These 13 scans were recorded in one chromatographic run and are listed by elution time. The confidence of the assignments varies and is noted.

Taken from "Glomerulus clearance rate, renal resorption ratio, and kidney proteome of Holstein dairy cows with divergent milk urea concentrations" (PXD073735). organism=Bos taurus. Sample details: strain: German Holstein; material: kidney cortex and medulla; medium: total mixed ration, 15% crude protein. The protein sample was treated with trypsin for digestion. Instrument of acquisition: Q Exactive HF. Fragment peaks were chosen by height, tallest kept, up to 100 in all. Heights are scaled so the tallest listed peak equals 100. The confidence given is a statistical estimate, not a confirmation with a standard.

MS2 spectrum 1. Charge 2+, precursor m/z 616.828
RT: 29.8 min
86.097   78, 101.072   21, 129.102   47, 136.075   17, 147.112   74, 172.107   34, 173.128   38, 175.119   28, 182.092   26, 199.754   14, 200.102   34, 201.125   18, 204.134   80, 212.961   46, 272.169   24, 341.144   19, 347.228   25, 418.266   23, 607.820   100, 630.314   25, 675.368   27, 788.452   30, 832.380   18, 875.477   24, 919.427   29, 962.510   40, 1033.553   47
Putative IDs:
- QAASSLQ[+0.9840]QASLK | uncertain, 55%
- QAASSLQQ[+0.9840]ASLK | uncertain, 45%
Precursor neutral mass: 1231.641 Da
Annotation for the first candidate: 147.11: y1, 347.23: y3, 418.27: y4, 675.37: y6, 788.45: y7, 875.48: y8, 962.51: y9, 1033.55: y10, 200.10: b2, 129.10: y1-H2O, 182.09: b2-H2O, 341.14: b4-NH3, 101.07: a1, 172.11: a2, 607.82: precursor-H2O^2, 173.13: SL-CO internal, 201.13: SL internal, 86.10: imm(L/I)

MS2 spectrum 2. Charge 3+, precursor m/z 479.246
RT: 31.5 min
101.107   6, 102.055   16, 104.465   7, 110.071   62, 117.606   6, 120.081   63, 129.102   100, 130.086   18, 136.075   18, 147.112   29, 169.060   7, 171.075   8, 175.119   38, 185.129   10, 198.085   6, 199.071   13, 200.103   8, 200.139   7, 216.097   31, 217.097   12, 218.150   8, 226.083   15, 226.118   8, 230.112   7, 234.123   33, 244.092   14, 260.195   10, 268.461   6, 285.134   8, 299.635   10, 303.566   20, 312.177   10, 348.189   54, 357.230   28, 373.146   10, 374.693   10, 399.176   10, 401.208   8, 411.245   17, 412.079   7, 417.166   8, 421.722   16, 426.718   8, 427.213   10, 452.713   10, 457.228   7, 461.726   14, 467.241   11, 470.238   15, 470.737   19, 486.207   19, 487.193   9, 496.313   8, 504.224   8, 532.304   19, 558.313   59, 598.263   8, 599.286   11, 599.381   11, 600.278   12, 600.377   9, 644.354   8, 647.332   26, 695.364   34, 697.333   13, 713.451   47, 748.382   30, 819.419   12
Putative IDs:
- QGFGNIATN[+0.9840]AEGKK | probable, 90%
Precursor neutral mass: 1434.716 Da
Annotation: 147.11: y1, 532.30: y5, 647.33: y6, 748.38: y7, 374.69: y7^2, 819.42: y8, 504.22: b5, 129.10: y1-H2O, 130.09: y1-NH3, 401.21: y8-H2O^2, 169.06: b2-NH3, 373.15: b4-NH3, 486.21: b5-H2O, 487.19: b5-NH3, 599.29: b6-H2O, 600.28: b6-NH3, 101.11: imm(K), 102.06: imm(E), 120.08: imm(F)

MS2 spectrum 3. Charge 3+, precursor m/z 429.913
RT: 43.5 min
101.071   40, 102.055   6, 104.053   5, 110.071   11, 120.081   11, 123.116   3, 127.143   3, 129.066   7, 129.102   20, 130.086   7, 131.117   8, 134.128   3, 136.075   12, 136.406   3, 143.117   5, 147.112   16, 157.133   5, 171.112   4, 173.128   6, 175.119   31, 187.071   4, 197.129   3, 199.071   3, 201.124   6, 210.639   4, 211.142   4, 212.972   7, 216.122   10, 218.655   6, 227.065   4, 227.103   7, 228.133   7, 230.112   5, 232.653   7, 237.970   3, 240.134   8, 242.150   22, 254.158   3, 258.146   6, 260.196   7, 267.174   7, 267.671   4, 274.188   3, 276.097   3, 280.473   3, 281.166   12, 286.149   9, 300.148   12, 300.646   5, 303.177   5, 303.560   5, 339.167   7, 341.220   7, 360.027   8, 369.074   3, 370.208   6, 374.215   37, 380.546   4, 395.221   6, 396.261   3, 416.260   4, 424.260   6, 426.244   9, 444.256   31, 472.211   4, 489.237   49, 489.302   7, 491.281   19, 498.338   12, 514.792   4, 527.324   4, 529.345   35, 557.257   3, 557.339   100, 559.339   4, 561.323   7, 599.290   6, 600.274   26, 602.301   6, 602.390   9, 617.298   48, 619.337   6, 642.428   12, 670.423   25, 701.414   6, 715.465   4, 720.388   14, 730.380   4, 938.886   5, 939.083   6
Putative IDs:
- RISSLLQDAQR picked at isotope +1 | secure, 99%
Precursor neutral mass: 1286.717 Da (M+1 peak)
Annotation: 175.12: y1, 303.18: y2, 374.22: y3, 489.24: y4, 617.30: y5, 730.38: y6, 444.26: b4, 557.34: b5, 670.42: b6, 286.15: y2-NH3, 472.21: y4-NH3, 599.29: y5-H2O, 600.27: y5-NH3, 300.15: y5-H2O^2, 426.24: b4-H2O, 416.26: a4, 529.35: a5, 642.43: a6, 173.13: IS-CO internal, 187.07: DA internal, 201.12: IS internal, 242.15: LQ internal, 101.07: imm(Q)

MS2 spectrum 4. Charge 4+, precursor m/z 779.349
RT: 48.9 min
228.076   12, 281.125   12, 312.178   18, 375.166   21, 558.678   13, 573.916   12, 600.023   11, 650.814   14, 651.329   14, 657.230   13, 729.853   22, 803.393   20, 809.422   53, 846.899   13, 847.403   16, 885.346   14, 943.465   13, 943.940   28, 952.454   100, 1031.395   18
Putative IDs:
- MDNQGGAPNYYPNSFSAPEHQPSALEHR | probable, 90%
Precursor neutral mass: 3113.367 Da
Annotation: 312.18: y2, 809.42: y7, 650.81: y11^2, 729.85: y13^2, 803.39: y14^2, 846.90: y15^2, 952.45: y17^2, 885.35: b9, 943.47: y17-H2O^2, 943.94: y17-NH3^2, 657.23: b7-NH3, 1031.40: b10-NH3, 375.17: PNY internal, 847.40: y15^2 isotope

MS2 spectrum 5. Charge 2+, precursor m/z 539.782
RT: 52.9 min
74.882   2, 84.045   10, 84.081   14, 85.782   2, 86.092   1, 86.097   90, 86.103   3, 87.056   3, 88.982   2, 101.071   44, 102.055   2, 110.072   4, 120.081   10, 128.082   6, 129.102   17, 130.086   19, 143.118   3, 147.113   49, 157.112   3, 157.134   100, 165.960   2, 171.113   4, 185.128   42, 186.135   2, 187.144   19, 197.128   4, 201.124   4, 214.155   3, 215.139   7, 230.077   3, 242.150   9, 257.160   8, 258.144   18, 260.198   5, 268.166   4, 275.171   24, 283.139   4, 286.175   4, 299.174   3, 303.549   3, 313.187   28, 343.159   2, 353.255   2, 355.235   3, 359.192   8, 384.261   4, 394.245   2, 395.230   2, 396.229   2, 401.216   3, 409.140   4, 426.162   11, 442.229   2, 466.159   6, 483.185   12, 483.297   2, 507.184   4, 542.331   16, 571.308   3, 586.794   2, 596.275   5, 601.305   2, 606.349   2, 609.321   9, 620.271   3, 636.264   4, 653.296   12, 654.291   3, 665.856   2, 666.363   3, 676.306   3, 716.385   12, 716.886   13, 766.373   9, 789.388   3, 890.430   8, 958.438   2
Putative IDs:
- ALQLGLGC[+47.9847]QK | probable, 90%
Precursor neutral mass: 1077.549 Da
Annotation: 147.11: y1, 275.17: y2, 426.16: y3, 483.19: y4, 596.28: y5, 653.30: y6, 766.37: y7, 185.13: b2, 313.19: b3, 483.30: b5, 129.10: y1-H2O, 130.09: y1-NH3, 257.16: y2-H2O, 258.14: y2-NH3, 409.14: y3-NH3, 466.16: y4-NH3, 636.26: y6-NH3, 157.13: a2, 143.12: LG-CO internal, 171.11: LG internal, 214.16: LQ-CO internal, 242.15: LQ internal, 355.24: LQL internal, 84.05: imm(Q-NH3), 84.08: imm(K-NH3), 86.10: imm(L/I), 101.07: imm(Q)

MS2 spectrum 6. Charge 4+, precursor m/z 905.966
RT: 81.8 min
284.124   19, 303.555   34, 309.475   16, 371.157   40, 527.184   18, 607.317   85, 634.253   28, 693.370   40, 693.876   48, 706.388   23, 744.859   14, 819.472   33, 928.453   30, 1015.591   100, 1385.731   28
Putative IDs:
- EM[+15.9949]QSAAPSEPVLFLKPSTAYAPEGSPVLVPAYTR picked at isotope +1 | uncertain, 60%
Precursor neutral mass: 3619.835 Da (M+1 peak)
Annotation: 607.32: y5, 706.39: y6, 819.47: y7, 1015.59: y9, 1385.73: y13, 693.37: y13^2, 634.25: b6, 284.12: PEG internal, 371.16: PEGS internal, 693.88: y13^2 isotope

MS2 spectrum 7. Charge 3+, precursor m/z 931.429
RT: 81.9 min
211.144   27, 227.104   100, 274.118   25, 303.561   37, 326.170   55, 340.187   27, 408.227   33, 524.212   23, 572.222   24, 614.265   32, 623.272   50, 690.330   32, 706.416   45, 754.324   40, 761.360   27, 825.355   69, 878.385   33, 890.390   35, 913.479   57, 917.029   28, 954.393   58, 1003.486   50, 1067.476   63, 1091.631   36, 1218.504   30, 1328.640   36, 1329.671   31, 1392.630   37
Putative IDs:
- VYMDYNATTPLEPEVIEAMTEAM[+15.9949]R picked at isotope +2 | probable, 85%
Precursor neutral mass: 2791.265 Da (M+2 peak)
Annotation: 623.27: y5, 754.32: y6, 825.36: y7, 954.39: y8, 1067.48: y9, 1392.63: y12, 761.36: y13^2, 890.39: y8-CH4SO, 1003.49: y9-CH4SO, 1328.64: y12-CH4SO, 326.17: PEV internal

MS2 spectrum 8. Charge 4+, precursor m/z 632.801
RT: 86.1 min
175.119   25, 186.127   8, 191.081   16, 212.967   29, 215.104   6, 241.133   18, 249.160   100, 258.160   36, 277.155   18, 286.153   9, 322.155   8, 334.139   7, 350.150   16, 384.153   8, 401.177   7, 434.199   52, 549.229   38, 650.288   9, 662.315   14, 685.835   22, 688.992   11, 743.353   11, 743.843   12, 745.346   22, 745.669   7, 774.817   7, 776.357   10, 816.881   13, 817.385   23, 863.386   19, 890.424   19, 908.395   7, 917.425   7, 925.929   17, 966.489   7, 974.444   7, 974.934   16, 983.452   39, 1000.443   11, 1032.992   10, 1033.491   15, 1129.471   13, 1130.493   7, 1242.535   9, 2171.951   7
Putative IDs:
- LYWVDAFFDKIEHSNLDGSDR picked at isotope +1 | secure, 99%
Precursor neutral mass: 2527.175 Da (M+1 peak)
Annotation: 175.12: y1, 434.20: y4, 549.23: y5, 662.32: y6, 776.36: y7, 863.39: y8, 1000.44: y9, 1129.47: y10, 685.84: y12^2, 743.35: y13^2, 816.88: y14^2, 890.42: y15^2, 925.93: y16^2, 983.45: y17^2, 1032.99: y18^2, 688.99: y18^3, 277.16: b2, 917.43: y16-NH3^2, 974.44: y17-H2O^2, 974.93: y17-NH3^2, 249.16: a2, 215.10: VD internal, 258.16: WV-CO internal, 286.15: WV internal, 322.16: YW-CO internal, 334.14: DAF internal, 350.15: YW internal, 817.39: y14^2 isotope, 1033.49: y18^2 isotope

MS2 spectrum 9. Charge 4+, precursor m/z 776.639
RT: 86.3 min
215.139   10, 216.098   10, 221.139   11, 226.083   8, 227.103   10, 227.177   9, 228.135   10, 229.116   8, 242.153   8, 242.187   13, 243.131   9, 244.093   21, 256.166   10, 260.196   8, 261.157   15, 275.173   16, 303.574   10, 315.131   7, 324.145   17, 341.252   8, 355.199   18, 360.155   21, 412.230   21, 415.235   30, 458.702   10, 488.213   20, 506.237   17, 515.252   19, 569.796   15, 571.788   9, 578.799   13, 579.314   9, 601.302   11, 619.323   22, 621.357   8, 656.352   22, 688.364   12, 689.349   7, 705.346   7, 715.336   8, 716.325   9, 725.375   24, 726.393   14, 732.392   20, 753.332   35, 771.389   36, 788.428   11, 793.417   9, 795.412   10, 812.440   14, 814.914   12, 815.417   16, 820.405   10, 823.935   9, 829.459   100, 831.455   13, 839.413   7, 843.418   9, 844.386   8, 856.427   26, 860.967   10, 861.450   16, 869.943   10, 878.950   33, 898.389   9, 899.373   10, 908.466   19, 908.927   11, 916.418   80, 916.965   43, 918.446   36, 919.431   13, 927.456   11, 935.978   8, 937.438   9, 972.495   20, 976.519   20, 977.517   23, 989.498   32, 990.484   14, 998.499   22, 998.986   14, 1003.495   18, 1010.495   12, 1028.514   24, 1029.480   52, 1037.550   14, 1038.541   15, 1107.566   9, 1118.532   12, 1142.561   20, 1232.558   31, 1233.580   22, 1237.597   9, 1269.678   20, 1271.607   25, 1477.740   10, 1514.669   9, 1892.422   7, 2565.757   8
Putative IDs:
- WHATEQYIIEPEKIQEMFPLLNMNK picked at isotope +1 | uncertain, 55%
- WHATEQYIIEPEKIQ[+0.9840]EMFPLLNMNK | uncertain, 40%
Precursor neutral mass: 3102.527 Da (M+1 peak)
Annotation for the first candidate: 261.16: y2, 506.24: y4, 619.32: y5, 829.46: y7, 415.24: y7^2, 976.52: y8, 1107.57: y9, 1477.74: y12, 1037.55: y17^2, 324.15: b2, 753.33: b6, 458.70: b7^2, 1029.48: b8, 1142.56: b9, 571.79: b9^2, 1271.61: b10, 869.94: b14^2, 998.50: b16^2, 812.44: y7-NH3, 972.50: y16-NH3^2, 898.39: b7-H2O, 899.37: b7-NH3, 989.50: b16-H2O^2, 355.20: PEK internal, 977.52: y8 isotope

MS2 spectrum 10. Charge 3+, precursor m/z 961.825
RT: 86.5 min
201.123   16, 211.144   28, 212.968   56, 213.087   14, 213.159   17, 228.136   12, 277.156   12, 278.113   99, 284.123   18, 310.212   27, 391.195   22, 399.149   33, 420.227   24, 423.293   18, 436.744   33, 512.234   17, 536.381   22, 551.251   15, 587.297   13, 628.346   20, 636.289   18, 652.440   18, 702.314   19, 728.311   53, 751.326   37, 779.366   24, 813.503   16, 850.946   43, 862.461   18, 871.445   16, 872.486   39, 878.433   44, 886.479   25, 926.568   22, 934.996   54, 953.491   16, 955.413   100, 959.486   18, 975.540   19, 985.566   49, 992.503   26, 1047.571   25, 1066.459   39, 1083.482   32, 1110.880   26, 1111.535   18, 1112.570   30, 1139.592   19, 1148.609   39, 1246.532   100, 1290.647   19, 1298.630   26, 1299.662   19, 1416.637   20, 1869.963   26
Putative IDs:
- YNLPIVLLVVNNN[+0.9840]GIYQGFDTDSWK | uncertain, 60%
- YNLPIVLLVVN[+0.9840]NNGIYQGFDTDSWK | outside chance, 15%
- YNLPIVLLVVNN[+0.9840]NGIYQGFDTDSWK | outside chance, 10%
- YNLPIVLLVVNNNGIYQGFDTDSWK picked at isotope +1 | outside chance, 5%
Precursor neutral mass: 2882.453 Da
Annotation for the first candidate: 420.23: y3, 636.29: y5, 751.33: y6, 955.41: y8, 1083.48: y9, 1246.53: y10, 1416.64: y12, 278.11: b2, 391.20: b3, 926.57: b8, 1066.46: y9-NH3, 310.21: PIV internal, 423.29: LPIV internal, 536.38: PIVLL internal

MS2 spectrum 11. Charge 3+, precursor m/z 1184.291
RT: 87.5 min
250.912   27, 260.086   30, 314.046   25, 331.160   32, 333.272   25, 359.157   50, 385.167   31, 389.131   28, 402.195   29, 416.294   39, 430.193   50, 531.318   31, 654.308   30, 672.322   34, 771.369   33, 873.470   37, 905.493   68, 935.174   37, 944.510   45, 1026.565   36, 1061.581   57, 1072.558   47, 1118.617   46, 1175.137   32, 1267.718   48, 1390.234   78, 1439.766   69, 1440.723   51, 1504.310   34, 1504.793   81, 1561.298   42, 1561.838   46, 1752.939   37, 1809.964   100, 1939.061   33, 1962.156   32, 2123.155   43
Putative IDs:
- GSDVALEVMDNALLALQGPTAAQVLQAGVADDLRK picked at isotope +1 | probable, 90%
Precursor neutral mass: 3549.851 Da (M+1 peak)
Annotation: 416.29: y3, 531.32: y4, 873.47: y8, 944.51: y9, 1072.56: y10, 1752.94: y17, 1809.96: y18, 905.49: y18^2, 1061.58: y21^2, 1390.23: y27^2, 1439.77: y28^2, 1504.31: y29^2, 260.09: b3, 359.16: b4, 430.19: b5, 672.32: b7, 771.37: b8, 1267.72: y12-NH3, 654.31: b7-H2O, 331.16: a4, 402.20: a5

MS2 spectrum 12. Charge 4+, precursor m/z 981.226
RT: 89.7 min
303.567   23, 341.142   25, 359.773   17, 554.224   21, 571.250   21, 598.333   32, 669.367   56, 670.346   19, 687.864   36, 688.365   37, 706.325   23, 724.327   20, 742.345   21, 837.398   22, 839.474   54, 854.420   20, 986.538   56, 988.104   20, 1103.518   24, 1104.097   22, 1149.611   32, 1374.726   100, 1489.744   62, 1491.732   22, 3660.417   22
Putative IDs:
- NNNIDVAIESIENMLTSENQTVDPQYFGLAYLFR picked at isotope +3 | uncertain, 40%
- NNNIDVAIESIEN[+0.9840]MLTSENQTVDPQYFGLAYLFR picked at isotope +2 | outside chance, 20%
- NNNIDVAIESIENMLTSEN[+0.9840]QTVDPQYFGLAYLFR picked at isotope +2 | outside chance, 20%
- NNNIDVAIESIENMLTSENQ[+0.9840]TVDPQYFGLAYLFR picked at isotope +2 | outside chance, 5%
Precursor neutral mass: 3920.875 Da (M+3 peak)
Annotation for the first candidate: 598.33: y4, 669.37: y5, 839.47: y7, 986.54: y8, 1149.61: y9, 1374.73: y11, 687.86: y11^2, 1489.74: y12, 571.25: b5, 854.42: b8, 554.22: b5-NH3, 724.33: b7-NH3, 837.40: b8-NH3, 341.14: DPQ internal, 688.37: y11^2 isotope

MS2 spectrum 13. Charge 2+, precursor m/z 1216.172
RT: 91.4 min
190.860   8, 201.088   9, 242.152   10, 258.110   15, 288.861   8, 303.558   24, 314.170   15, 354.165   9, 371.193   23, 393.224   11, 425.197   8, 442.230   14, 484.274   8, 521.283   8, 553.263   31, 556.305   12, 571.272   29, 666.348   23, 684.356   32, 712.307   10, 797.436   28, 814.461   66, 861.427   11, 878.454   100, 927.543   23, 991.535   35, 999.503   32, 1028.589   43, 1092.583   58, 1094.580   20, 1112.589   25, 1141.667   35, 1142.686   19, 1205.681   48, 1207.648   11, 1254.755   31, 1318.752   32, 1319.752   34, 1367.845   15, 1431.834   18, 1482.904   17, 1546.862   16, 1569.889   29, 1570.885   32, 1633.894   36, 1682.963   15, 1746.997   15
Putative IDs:
- EALQELLSDIIITLPM[+15.9949]LQFAR picked at isotope +1 | probable, 95%
Precursor neutral mass: 2430.329 Da (M+1 peak)
Annotation: 393.22: y3, 521.28: y4, 878.45: y7, 991.54: y8, 1092.58: y9, 1205.68: y10, 1318.75: y11, 1431.83: y12, 1546.86: y13, 1633.89: y14, 1747.00: y15, 201.09: b2, 314.17: b3, 442.23: b4, 571.27: b5, 684.36: b6, 797.44: b7, 999.50: b9, 1112.59: b10, 814.46: y7-CH4SO, 861.43: y7-NH3, 927.54: y8-CH4SO, 1028.59: y9-CH4SO, 1141.67: y10-CH4SO, 1254.76: y11-CH4SO, 1367.85: y12-CH4SO, 1569.89: y14-CH4SO, 425.20: b4-NH3, 553.26: b5-H2O, 666.35: b6-H2O, 1094.58: b10-H2O, 1207.65: b11-H2O, 258.11: QE internal, 371.19: LQE internal, 484.27: LQEL internal, 1319.75: y11 isotope, 1570.89: y14-CH4SO isotope